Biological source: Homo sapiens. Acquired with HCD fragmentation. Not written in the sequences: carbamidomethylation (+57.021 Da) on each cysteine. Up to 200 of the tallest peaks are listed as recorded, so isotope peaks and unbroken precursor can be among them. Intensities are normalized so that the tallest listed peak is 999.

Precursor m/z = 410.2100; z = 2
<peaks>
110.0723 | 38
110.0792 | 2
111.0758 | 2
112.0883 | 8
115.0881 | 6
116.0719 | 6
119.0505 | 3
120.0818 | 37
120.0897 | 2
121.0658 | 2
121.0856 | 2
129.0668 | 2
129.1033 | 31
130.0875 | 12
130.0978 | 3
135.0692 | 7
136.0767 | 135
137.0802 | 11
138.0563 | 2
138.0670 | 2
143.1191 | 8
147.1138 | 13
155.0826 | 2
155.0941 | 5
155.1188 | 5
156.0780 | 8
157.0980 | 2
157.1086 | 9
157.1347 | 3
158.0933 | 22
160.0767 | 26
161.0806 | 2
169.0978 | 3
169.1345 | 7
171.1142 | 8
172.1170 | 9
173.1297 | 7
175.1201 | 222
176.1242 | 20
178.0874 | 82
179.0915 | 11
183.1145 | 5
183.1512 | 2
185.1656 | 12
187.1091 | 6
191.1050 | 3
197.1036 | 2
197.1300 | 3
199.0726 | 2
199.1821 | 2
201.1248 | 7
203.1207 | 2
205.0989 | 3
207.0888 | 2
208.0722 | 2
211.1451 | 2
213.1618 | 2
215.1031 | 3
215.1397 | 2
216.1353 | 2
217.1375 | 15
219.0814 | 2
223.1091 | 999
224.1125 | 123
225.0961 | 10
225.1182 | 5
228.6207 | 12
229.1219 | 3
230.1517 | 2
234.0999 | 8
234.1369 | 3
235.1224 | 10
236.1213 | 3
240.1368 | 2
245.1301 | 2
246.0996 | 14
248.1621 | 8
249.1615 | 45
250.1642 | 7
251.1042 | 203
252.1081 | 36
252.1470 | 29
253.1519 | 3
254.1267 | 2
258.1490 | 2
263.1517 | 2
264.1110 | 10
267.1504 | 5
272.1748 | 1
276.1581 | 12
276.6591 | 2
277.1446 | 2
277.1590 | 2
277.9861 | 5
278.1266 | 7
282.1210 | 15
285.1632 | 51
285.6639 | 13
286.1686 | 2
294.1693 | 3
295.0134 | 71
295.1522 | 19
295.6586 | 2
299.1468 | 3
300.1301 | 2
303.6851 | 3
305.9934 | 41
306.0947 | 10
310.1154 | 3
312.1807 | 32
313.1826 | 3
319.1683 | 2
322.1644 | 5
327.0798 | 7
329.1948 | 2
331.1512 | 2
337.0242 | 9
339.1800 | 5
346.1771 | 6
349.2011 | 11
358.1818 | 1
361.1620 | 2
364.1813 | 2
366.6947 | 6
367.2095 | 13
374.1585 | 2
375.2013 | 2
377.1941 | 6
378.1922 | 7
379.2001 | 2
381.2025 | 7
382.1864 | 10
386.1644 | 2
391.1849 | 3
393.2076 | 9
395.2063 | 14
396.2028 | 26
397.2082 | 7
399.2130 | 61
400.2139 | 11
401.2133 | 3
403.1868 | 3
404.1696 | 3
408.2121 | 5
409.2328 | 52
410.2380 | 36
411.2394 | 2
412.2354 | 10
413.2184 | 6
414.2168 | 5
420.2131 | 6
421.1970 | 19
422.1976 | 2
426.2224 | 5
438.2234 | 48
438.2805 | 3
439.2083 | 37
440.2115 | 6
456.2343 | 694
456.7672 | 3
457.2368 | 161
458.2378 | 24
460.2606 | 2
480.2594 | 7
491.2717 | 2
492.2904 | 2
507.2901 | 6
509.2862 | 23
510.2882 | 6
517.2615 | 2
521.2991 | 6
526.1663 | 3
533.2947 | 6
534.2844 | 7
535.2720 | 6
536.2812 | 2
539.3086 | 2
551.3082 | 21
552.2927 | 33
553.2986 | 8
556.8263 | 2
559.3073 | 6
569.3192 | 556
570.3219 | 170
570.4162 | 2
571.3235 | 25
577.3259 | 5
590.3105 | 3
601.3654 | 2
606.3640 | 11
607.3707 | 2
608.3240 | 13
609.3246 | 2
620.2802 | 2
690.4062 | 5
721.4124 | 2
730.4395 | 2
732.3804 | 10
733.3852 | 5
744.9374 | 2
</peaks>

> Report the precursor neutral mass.
It is 818.405 Da, since (m/z − 1.00728) × 2 gives that value.

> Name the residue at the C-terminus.
That is arginine (R).

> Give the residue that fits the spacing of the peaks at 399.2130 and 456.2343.
Between the peaks lies a gap of 57.0213, matching glycine (G), for which the residue mass is 57.0215.

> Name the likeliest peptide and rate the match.
SYIGSHR (firm, 99%)

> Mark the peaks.
223.11 -> a2+ | 456.23 -> y4+ | 569.32 -> y5+ | 175.12 -> y1+ | 251.10 -> b2+ | 570.32 -> y5+ 13C | 457.24 -> y4+ 13C | 136.08 -> imm Y | 224.11 -> a2+ 13C | 399.21 -> y3+ | 285.16 -> y5++ | 438.22 -> y4-H2O+ | 249.16 -> int(YI-CO) | 110.07 -> imm H | 439.21 -> y4-NH3+ | 252.11 -> b2+ 13C | 552.29 -> y5-NH3+ | 312.18 -> y2+ | 571.32 -> y5+ 13C2 | 458.24 -> y4+ 13C2 | 158.09 -> y1-NH3+ | 551.31 -> y5-H2O+ | 176.12 -> y1+ 13C | 295.15 -> y2-NH3+ | 282.12 -> int(GSH) | 395.21 -> int(IGSH) | 285.66 -> y5++ 13C | 228.62 -> y4++ | 276.16 -> y5-H2O++ | 137.08 -> imm Y 13C | 400.21 -> y3+ 13C | 732.38 -> y6+ | 264.11 -> int(GSH-H2O) | 382.19 -> y3-NH3+ | 157.11 -> y1-H2O+ | 143.12 -> int(IG-CO) | 112.09 -> imm R-NH3 | 553.30 -> y5-NH3+ 13C | 171.11 -> int(IG) | 381.20 -> y3-H2O+ | 250.16 -> int(YI-CO) 13C | 440.21 -> y4-NH3+ 13C | 366.69 -> y6++ | 346.18 -> b3-H2O+ | 733.39 -> y6+ 13C | 225.12 -> a2+ 13C2 | 294.17 -> y2-H2O+ | 401.21 -> y3+ 13C2 | 229.12 -> y4++ 13C | 313.18 -> y2+ 13C | 277.16 -> int(YI) | 240.14 -> int(IGS-H2O) | 286.17 -> y5++ 13C2 | 276.66 -> y5-H2O++ 13C | 111.08 -> imm H 13C | 258.15 -> int(IGS) | 358.18 -> y6-NH3++

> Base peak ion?
The peak at m/z 223.1091 is assigned to a2+, which represents the first 2 residues (SY), charge 1+, minus CO.